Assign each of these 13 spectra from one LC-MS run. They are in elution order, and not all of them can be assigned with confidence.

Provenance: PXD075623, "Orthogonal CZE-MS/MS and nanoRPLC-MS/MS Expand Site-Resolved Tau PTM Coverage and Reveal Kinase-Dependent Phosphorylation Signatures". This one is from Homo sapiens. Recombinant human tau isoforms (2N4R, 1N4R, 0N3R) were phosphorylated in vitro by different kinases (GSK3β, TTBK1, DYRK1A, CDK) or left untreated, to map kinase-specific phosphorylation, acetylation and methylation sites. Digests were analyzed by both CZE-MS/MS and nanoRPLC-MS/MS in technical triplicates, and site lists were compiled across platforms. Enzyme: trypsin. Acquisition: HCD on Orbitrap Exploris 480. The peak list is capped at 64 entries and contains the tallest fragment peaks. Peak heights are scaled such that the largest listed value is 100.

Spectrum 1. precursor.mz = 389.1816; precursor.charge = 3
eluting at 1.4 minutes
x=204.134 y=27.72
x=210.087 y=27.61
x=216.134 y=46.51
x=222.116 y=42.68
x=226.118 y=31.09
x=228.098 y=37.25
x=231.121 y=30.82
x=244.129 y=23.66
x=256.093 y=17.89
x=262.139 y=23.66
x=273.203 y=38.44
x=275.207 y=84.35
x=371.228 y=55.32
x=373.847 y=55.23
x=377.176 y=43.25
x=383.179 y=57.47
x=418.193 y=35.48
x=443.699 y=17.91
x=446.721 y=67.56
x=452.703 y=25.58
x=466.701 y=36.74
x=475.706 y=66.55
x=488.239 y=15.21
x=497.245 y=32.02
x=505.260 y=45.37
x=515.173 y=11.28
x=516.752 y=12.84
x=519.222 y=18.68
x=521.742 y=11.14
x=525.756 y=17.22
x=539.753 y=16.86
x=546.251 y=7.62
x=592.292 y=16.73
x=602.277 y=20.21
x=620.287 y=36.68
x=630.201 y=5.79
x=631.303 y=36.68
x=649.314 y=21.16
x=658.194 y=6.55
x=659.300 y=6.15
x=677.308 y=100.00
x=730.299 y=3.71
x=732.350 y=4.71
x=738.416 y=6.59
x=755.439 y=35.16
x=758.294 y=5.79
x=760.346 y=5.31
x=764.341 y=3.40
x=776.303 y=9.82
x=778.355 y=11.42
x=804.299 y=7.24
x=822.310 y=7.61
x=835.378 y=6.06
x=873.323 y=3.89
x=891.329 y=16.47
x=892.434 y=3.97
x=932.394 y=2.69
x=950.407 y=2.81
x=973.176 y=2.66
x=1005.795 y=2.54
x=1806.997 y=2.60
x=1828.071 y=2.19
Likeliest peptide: SKDGTGS[+27.9949]DDKK 0.90
Theoretical neutral mass: 1164.5259 Da
Error: -2.5 ppm
Source protein: Microtubule-associated protein tau (MAPT, P10636)
Order not fixed by the main ion series: none
Assigned peaks: y2 275.21, y4 505.26, y5 620.29, y6 677.31, y7 778.36, y8 835.38, y8++ 418.19, y9 950.41, y9++ 475.71, y10++ 539.75, b2 216.13, b6 546.25, b8 776.30, b9 891.33, y4-NH3 488.24, y4-H2O++ 244.13, y5-H2O 602.28, y6-H2O 659.30, y7-H2O 760.35, y9-H2O 932.39, y9-H2O++ 466.70, b8-H2O 758.29, b9-H2O 873.32, p-H2O+++ 383.18

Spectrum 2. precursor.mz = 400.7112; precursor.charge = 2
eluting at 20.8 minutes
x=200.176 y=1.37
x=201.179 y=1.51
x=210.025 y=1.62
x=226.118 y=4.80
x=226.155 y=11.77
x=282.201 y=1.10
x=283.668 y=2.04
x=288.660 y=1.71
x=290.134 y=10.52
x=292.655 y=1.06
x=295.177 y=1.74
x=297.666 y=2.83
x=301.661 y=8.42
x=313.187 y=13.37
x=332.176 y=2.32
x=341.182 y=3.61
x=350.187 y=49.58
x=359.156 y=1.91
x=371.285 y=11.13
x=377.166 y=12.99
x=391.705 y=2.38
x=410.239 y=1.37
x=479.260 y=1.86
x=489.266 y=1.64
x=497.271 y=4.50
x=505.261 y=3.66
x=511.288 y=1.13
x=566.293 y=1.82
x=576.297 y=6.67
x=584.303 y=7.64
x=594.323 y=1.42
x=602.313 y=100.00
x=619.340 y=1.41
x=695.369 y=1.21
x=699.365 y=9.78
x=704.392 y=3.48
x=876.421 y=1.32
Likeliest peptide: TPPKSPSS 0.99
Theoretical neutral mass: 799.4076 Da
Error: +0.3 ppm
Source protein: Microtubule-associated protein tau (MAPT, P10636)
Specificity: one end was not made by the enzyme
Order not fixed by the main ion series: P6-S7
Assigned peaks: y3 290.13, y4 377.17, y5 505.26, y6 602.31, y6++ 301.66, y7 699.37, y7++ 350.19, b5 511.29, b7 695.37, y4-H2O 359.16, y6-H2O 584.30, y6-H2O++ 292.66, y7-H2O++ 341.18, p-H2O++ 391.71, int PK 226.16, int PKS-H2O 295.18, int PKS 313.19, int PPKS 410.24, int PKSPS 497.27, int PPKSPS 594.32

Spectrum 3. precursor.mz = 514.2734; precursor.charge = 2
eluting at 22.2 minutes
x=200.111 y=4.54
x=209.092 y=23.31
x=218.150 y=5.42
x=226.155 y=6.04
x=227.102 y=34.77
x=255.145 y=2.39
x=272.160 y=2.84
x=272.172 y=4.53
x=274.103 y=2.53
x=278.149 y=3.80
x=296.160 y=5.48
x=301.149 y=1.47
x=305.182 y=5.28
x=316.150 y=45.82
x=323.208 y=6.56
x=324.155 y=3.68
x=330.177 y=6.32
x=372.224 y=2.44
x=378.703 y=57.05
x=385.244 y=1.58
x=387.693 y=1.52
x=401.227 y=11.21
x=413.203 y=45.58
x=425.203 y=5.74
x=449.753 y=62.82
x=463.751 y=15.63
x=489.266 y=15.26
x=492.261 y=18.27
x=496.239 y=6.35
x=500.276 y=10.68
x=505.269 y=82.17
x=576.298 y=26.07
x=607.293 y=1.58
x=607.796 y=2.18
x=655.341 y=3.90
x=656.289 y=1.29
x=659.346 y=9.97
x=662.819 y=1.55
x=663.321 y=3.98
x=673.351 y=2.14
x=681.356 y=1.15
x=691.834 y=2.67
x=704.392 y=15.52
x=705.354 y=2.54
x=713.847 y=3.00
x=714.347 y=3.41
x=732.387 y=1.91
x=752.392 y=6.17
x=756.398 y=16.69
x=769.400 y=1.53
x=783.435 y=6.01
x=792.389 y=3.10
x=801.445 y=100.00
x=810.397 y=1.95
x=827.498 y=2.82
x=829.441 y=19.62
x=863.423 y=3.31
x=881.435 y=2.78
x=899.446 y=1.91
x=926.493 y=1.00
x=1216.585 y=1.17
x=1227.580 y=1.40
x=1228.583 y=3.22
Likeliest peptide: T[+27.9949]PPKSPSSAK 0.65; [+27.9949]-TPPKSPSSAK 0.05
Assigned peaks under the best match: y2 218.15, y3 305.18, y5 489.27, y6 576.30, y7 704.39, y8 801.45, y8++ 401.23, y9++ 449.75, b2 227.10, b3 324.16, b8 810.40, b9 881.44, y8-H2O 783.44, b2-H2O 209.09, b7-H2O 705.35, b8-H2O 792.39, b9-H2O 863.42, a3 296.16, p-H2O++ 505.27, int PK 226.16, int PPK 323.21

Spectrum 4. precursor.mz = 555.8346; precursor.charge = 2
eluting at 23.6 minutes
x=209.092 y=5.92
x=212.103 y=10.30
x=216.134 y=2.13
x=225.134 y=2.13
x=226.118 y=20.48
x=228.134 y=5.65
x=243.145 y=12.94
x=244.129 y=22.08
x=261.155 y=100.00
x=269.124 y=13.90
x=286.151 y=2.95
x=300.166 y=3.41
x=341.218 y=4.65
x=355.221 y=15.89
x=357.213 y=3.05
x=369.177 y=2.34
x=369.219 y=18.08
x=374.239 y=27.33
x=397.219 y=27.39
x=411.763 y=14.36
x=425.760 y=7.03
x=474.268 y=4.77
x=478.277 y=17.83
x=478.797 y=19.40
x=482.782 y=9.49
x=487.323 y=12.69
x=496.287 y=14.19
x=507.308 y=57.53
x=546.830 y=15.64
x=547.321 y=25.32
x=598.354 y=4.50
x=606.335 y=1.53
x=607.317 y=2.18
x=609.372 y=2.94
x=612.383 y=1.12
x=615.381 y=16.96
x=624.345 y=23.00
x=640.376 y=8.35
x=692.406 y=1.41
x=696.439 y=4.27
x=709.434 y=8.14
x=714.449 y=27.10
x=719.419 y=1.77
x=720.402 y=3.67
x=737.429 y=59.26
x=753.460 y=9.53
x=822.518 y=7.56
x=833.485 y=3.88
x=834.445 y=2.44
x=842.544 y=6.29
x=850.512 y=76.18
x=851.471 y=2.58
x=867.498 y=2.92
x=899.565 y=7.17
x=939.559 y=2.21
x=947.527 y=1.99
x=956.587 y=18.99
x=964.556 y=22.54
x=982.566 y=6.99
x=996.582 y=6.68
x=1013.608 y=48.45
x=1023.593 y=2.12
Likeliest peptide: PGGGKVQIINK 0.99
Theoretical neutral mass: 1109.6557 Da
Error: -0.9 ppm
Source protein: Microtubule-associated protein tau (MAPT, P10636)
Specificity: one end was not made by the enzyme
Order not fixed by the main ion series: none
Assigned peaks: y2 261.16, y3 374.24, y4 487.32, y5 615.38, y6 714.45, y7 842.54, y8 899.57, y9 956.59, y9++ 478.80, y10 1013.61, y10++ 507.31, b3 212.10, b4 269.12, b5 397.22, b6 496.29, b7 624.35, b8 737.43, b8++ 369.22, b9 850.51, b9++ 425.76, b10 964.56, b10++ 482.78, y2-H2O 243.15, y2-NH3 244.13, y3-NH3 357.21, y5-NH3 598.35, y9-NH3 939.56, y10-NH3 996.58, b6-H2O 478.28, b7-H2O 606.34, b7-NH3 607.32, b8-H2O 719.42, b8-NH3 720.40, b9-NH3 833.49, b10-NH3 947.53, b10-NH3++ 474.27, a8 709.43, a9 822.52, p-H2O++ 546.83, p-NH3++ 547.32, int VQ 228.13, int GGGK 300.17, int VQI 341.22

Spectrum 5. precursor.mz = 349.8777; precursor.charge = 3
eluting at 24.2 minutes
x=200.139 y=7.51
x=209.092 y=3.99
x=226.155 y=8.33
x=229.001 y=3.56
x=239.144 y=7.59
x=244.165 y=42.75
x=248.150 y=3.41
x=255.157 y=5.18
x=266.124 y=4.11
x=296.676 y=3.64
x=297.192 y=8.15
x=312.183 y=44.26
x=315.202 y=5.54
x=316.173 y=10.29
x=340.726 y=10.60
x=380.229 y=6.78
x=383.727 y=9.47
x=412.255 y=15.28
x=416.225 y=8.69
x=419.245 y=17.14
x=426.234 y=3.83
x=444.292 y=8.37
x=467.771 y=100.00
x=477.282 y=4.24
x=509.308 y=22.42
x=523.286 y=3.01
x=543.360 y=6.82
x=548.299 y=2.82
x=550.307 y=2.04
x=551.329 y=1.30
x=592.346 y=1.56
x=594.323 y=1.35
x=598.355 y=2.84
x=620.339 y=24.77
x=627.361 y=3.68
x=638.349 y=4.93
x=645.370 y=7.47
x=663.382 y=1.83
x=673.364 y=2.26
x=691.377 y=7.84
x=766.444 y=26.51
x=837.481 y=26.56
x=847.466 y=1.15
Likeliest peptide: IPAKT[+27.9949]PPAPK 0.90
Theoretical neutral mass: 1046.6124 Da
Error: -1.1 ppm
Source protein: Microtubule-associated protein tau (MAPT, P10636)
Order not fixed by the main ion series: P9-K10
Assigned peaks: y2 244.17, y3 315.20, y4 412.26, y5 509.31, y5++ 255.16, y6 638.35, y7 766.44, y7++ 383.73, y8 837.48, y8++ 419.25, y9++ 467.77, y9+++ 312.18, y2-H2O 226.16, y3-H2O 297.19, y6-H2O 620.34, int AK 200.14, int PAKT[+27.9949] 426.23, int PAKT[+27.9949]P 523.29

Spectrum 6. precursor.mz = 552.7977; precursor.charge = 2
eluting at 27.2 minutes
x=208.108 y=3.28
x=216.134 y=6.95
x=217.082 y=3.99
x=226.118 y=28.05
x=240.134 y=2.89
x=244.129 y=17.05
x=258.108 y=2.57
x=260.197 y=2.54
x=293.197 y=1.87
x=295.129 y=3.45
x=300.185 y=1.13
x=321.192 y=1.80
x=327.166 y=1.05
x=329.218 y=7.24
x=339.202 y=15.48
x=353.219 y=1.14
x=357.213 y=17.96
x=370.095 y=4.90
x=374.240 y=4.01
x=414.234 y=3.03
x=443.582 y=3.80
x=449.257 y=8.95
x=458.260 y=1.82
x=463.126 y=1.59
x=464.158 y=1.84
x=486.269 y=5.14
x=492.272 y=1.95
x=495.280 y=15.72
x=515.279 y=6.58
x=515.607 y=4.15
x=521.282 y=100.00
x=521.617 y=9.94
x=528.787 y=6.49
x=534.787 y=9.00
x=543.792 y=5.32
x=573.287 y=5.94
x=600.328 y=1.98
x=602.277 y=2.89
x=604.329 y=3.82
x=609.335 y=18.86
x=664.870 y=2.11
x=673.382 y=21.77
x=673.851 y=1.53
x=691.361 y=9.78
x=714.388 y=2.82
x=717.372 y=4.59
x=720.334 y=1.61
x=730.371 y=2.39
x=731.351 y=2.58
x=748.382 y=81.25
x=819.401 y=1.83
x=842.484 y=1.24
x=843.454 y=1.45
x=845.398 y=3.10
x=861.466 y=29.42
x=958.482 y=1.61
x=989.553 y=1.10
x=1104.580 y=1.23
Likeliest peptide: [+27.9949]-SKIGSTENLK 0.45; S[+27.9949]KIGSTENLK 0.40
Source protein: Microtubule-associated protein tau (MAPT, P10636)
Assigned peaks under the best match: y2 260.20, y3 374.24, y5 604.33, y6 691.36, y7 748.38, y8 861.47, y9 989.55, y9++ 495.28, b2 244.13, b3 357.21, b4 414.23, b7 731.35, b8 845.40, b9 958.48, y7-H2O 730.37, y8-H2O 843.45, b2-H2O 226.12, b3-H2O 339.20, a2 216.13, a3 329.22, p-H2O++ 543.79, p 1104.58

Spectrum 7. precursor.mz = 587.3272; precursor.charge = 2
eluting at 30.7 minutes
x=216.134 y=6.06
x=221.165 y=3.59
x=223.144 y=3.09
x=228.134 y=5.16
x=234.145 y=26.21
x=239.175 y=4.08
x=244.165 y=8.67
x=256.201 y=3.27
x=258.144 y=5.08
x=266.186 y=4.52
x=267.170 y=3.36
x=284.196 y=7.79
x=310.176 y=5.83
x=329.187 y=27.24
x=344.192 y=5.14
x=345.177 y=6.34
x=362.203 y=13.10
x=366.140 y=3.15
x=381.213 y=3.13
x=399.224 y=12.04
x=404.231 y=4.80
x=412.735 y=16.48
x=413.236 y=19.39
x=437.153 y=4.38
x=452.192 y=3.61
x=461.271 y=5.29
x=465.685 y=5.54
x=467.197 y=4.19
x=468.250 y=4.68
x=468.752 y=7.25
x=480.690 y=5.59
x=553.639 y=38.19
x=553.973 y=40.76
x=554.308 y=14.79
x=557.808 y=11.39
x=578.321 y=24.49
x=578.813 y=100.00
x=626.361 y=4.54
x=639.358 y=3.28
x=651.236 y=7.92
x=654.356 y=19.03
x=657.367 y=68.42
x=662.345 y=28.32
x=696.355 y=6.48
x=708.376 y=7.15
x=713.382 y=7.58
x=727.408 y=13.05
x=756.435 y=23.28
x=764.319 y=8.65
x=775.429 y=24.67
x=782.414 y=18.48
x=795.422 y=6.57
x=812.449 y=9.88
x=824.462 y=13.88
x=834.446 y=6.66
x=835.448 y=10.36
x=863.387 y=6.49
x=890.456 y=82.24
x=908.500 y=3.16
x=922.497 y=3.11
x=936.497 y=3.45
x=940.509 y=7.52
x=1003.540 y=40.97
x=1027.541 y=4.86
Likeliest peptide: [+42.0106]-KLDLSNVQSK 0.75; K[+42.0106]LDLSNVQSK 0.15
Source protein: Microtubule-associated protein tau (MAPT, P10636)
Assigned peaks under the best match: y2 234.15, y3 362.20, y4 461.27, y6 662.35, y7 775.43, y8 890.46, y9 1003.54, b2 284.20, b3 399.22, b6 713.38, b7 812.45, b8 940.51, b9 1027.54, y2-H2O 216.13, y3-H2O 344.19, y3-NH3 345.18, b2-H2O 266.19, b2-NH3 267.17, b3-H2O 381.21, b6-NH3 696.36, b7-NH3 795.42, b8-H2O 922.50, a2 256.20, p-H2O++ 578.32, p-NH3++ 578.81, int VQ 228.13

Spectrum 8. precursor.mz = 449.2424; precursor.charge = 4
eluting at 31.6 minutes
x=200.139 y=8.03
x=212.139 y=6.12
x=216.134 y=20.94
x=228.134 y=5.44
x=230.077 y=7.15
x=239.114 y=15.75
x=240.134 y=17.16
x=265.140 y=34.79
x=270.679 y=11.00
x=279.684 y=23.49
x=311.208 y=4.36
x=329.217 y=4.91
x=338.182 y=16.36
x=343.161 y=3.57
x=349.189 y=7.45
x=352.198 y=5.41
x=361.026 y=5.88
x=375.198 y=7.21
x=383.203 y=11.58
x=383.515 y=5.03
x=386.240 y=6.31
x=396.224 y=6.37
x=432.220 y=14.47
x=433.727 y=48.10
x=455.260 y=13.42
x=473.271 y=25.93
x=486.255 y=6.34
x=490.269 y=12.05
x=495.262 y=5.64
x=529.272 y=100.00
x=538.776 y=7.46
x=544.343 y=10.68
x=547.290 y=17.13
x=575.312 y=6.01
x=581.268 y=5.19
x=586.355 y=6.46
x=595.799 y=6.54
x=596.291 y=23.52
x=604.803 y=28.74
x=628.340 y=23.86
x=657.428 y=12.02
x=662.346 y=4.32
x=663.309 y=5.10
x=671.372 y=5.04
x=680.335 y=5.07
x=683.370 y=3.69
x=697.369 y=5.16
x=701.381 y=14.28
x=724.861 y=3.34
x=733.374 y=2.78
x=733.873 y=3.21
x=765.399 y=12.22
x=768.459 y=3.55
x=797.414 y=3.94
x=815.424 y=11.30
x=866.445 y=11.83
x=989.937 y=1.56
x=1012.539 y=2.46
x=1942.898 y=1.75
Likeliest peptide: SKIGSLDNITHVPGGGNK 0.99
Theoretical neutral mass: 1792.9432 Da
Error: -1.5 ppm
Source protein: Microtubule-associated protein tau (MAPT, P10636)
Specificity: one end was not made by the enzyme
Order not fixed by the main ion series: S1-K2, G15-K18
Assigned peaks: y4 375.20, y5 432.22, y6 529.27, y6++ 265.14, y7 628.34, y8 765.40, y8++ 383.20, y9 866.45, y9++ 433.73, y10++ 490.27, y11++ 547.29, y12++ 604.80, y15++ 733.37, b2 216.13, b3 329.22, b4 386.24, b5 473.27, b6 586.36, b7 701.38, b8 815.42, y11-NH3++ 538.78, y12-H2O++ 595.80, y12-NH3++ 596.29, y15-NH3++ 724.86, b3-H2O 311.21, b5-H2O 455.26, b5-H2O++ 228.13, b7-H2O 683.37, b8-H2O 797.41, int DN 230.08, int TH 239.11, int THV 338.18, int LDN 343.16, int ITH 352.20, y15++ isotope 733.87

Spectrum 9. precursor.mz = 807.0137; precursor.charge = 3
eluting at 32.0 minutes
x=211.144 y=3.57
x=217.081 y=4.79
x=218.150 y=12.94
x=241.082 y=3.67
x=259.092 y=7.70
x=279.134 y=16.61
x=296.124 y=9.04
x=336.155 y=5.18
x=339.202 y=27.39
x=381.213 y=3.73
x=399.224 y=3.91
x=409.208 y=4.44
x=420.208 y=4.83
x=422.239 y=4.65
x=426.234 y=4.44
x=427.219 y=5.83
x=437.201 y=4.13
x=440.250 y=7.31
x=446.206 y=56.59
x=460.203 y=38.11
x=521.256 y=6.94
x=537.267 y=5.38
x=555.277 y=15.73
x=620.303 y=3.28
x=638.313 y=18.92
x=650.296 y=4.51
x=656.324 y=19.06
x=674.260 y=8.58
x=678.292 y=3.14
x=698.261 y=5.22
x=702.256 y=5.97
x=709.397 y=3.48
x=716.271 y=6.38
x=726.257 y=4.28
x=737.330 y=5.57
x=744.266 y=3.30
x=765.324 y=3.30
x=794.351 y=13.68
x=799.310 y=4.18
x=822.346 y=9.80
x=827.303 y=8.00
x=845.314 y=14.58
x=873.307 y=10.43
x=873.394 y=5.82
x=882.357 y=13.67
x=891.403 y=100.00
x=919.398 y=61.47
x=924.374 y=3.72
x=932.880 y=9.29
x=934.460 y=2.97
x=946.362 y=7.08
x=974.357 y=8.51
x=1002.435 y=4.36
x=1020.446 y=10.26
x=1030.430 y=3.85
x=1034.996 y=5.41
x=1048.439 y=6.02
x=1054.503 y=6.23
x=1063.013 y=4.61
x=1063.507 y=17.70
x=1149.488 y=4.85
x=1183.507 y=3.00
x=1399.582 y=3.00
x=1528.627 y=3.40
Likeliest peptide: ESPLQTPT[+27.9949]EDGSEEPGSETSDAK 0.70; ESPLQTPTEDGS[+27.9949]EEPGSETSDAK 0.15
Source protein: Microtubule-associated protein tau (MAPT, P10636)
Assigned peaks under the best match: y2 218.15, y4 420.21, y5 521.26, y6 650.30, y7 737.33, y8 794.35, y9 891.40, y9++ 446.21, y10 1020.45, y11 1149.49, y17++ 882.36, y18++ 932.88, b2 217.08, b4 427.22, b5 555.28, b6 656.32, b11 1183.51, b13 1399.58, b14 1528.63, y9-H2O 873.39, y9-H2O++ 437.20, y10-H2O 1002.44, y18-NH3++ 924.37, b3-H2O 296.12, b4-H2O 409.21, b5-H2O 537.27, b6-H2O 638.31, a4 399.22, int PL 211.14, int T[+27.9949]E-H2O 241.08, int T[+27.9949]E 259.09, int PLQ 339.20, int SPLQ 426.23, int PLQT 440.25

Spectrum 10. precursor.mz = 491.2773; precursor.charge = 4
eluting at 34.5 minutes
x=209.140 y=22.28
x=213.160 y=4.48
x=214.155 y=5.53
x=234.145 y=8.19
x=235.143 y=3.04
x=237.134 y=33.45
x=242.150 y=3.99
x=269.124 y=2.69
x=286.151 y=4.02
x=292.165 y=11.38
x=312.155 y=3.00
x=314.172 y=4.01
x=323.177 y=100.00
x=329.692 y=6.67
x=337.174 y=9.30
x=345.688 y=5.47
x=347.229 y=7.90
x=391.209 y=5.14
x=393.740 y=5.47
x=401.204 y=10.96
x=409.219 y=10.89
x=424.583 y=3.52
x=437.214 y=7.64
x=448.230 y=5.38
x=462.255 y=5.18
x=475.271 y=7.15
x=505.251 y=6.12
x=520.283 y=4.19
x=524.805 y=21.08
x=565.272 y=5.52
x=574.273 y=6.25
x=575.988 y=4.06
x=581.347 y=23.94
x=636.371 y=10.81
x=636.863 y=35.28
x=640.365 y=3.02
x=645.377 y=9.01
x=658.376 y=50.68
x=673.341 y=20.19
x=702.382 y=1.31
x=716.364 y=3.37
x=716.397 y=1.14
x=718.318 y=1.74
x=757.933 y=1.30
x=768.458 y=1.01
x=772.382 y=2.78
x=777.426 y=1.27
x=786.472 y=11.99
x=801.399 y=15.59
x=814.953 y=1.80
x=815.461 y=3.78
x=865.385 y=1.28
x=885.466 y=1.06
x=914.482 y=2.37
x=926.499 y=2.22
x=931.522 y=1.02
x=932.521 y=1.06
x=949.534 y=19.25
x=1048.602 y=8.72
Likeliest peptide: HVPGGGS[-18.0106]VQIVYKPVDLSK 0.90
Theoretical neutral mass: 1961.0734 Da
Error: +3.4 ppm
Source protein: Microtubule-associated protein tau (MAPT, P10636)
Order not fixed by the main ion series: H1-V2, P14-V15, S18-K19
Assigned peaks: y2 234.15, y3 347.23, y4 462.26, y6 658.38, y6++ 329.69, y7 786.47, y7++ 393.74, y8 949.53, y8++ 475.27, y9 1048.60, y9++ 524.81, y10++ 581.35, y11++ 645.38, y14++ 757.93, y16++ 814.95, y17+++ 575.99, b2 237.13, b4 391.21, b5 448.23, b6 505.25, b7 574.27, b8 673.34, b8++ 337.17, b9 801.40, b9++ 401.20, b10 914.48, y6-H2O 640.37, y7-H2O 768.46, y8-H2O 931.52, y11-H2O++ 636.37, y11-NH3++ 636.86, a2 209.14, int IV 213.16, int QI-CO 214.16, int QI 242.15, int PGGG 269.12, int YK 292.17, int PVD 312.16, int PGGGS[-18.0106]V 437.21, y8-H2O isotope 932.52

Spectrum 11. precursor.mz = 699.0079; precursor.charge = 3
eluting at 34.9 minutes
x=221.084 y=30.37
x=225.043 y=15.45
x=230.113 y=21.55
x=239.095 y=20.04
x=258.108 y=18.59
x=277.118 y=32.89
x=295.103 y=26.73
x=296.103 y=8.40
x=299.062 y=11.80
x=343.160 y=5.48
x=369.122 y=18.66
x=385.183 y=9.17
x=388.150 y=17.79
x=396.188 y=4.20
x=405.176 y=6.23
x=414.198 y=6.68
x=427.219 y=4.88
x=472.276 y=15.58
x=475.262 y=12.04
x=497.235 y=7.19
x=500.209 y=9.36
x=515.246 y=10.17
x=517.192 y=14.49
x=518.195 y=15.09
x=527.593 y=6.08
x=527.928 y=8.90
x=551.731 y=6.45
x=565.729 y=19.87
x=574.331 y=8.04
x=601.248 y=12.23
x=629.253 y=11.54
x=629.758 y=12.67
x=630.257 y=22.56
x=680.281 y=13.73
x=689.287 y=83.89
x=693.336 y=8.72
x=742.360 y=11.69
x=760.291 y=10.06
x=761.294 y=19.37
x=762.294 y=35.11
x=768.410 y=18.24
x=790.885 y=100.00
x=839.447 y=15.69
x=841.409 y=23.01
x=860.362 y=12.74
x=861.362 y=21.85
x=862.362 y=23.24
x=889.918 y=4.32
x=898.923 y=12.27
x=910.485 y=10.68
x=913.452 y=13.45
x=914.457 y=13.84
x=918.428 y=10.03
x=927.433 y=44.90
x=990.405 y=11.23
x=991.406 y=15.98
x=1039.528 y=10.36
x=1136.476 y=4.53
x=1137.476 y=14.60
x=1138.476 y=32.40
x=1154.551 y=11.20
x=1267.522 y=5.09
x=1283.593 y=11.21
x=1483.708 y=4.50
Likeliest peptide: AGIGDTPSLEDEAAGHVTQAR 0.99
Theoretical neutral mass: 2093.9978 Da
Error: +2.0 ppm
Specificity: one end was not made by the enzyme
Order not fixed by the main ion series: A1-I3, S8-L9, G15-H16, T18-R21
Assigned peaks: y4 475.26, y5 574.33, y7 768.41, y8 839.45, y9 910.49, y10 1039.53, y11 1154.55, y12 1283.59, y14 1483.71, y14++ 742.36, y15++ 790.89, y16++ 841.41, y17++ 898.92, y18++ 927.43, b5 414.20, b6 515.25, y17-H2O++ 889.92, y18-H2O++ 918.43, b5-H2O 396.19, b6-H2O 497.24, p-NH3+++ 693.34, int GIGD 343.16, int PSLE 427.22

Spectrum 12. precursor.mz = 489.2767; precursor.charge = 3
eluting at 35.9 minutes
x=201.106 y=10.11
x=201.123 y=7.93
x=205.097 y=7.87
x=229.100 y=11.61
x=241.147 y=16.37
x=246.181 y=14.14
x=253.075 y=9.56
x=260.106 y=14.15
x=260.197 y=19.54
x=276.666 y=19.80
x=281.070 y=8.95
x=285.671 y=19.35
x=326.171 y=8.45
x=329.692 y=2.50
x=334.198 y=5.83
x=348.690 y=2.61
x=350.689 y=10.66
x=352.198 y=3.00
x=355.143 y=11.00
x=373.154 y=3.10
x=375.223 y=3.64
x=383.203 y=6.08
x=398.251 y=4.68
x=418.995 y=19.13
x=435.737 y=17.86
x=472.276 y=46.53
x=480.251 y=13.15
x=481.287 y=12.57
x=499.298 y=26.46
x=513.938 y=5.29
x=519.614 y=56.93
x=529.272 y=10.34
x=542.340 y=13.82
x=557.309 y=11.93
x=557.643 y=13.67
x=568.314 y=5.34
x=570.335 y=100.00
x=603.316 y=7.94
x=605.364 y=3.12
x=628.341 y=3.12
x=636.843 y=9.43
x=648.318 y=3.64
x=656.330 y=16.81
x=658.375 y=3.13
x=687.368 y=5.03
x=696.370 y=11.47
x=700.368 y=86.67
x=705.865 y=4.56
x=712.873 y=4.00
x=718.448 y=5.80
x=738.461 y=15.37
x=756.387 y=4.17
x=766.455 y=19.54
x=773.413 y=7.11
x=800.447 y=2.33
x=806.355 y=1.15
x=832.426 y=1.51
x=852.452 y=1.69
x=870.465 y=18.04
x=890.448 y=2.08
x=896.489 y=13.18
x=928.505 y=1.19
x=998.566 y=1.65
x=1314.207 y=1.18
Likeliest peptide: RLQTAPVPMPDLK 0.99
Theoretical neutral mass: 1464.8123 Da
Error: -2.7 ppm
Source protein: Microtubule-associated protein tau (MAPT, P10636)
Specificity: one end was not made by the enzyme
Order not fixed by the main ion series: R1-Q3, L12-K13
Assigned peaks: y2 260.20, y3 375.22, y4 472.28, y5 603.32, y6 700.37, y6++ 350.69, y8 896.49, b3 398.25, b4 499.30, b5 570.34, b5++ 285.67, b6++ 334.20, b7 766.46, b4-H2O 481.29, b4-H2O++ 241.15, b5-H2O++ 276.67, a5 542.34, a7 738.46, int PM-CO 201.11, int PM 229.10, int PDL 326.17

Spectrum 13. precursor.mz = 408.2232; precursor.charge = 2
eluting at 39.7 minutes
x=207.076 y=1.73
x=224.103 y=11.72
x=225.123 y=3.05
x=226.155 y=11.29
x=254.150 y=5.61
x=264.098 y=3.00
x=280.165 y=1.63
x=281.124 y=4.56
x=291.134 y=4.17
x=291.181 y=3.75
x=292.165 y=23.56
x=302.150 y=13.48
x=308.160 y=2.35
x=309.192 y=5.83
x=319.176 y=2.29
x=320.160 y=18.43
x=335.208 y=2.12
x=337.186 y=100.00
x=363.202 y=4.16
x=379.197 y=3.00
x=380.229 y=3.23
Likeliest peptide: no confident match